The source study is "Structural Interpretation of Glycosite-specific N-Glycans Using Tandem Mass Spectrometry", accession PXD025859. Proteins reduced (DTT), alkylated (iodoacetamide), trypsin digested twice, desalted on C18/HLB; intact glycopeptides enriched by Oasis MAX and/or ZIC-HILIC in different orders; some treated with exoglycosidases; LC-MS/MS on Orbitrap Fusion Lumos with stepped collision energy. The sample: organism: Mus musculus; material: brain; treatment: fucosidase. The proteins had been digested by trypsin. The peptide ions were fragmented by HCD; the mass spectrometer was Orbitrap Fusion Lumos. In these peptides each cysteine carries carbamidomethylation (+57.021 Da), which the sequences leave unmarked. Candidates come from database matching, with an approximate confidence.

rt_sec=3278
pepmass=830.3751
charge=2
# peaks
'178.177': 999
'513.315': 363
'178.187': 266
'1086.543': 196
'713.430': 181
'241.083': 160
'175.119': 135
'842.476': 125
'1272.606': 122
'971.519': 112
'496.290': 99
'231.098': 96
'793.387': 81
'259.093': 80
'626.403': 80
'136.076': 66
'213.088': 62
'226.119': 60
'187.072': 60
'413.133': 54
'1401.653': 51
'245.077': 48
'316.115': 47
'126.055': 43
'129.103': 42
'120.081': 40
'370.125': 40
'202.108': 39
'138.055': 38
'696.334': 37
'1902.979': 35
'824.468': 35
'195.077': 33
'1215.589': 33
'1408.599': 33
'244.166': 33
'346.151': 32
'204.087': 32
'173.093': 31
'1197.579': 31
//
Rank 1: EEEGEDEESLPQLR
Estimated probability: 99%
PTMs: none; Calculated mass: 1658.7271 Da; Mass error: +5.1 ppm; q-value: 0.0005; From protein: Junctophilin-4 (Jph4, Q80WT0); Taxon: Mus musculus
Peak labels: 513.315 = y4, 1086.543 = y9, 713.430 = y6, 241.083 = b2-H2O, 175.119 = y1, 842.476 = y7, 1272.606 = y11, 971.519 = y8, 496.290 = y4-NH3, 231.098 = a2, 259.093 = b2, 626.403 = y5, 226.119 = PQ internal, 187.072 = EG internal, 1401.653 = y12, 245.077 = ED internal, 316.115 = EEG internal, 370.125 = b3-H2O, 824.468 = y7-H2O, 1215.589 = y10, 1197.579 = y10-H2O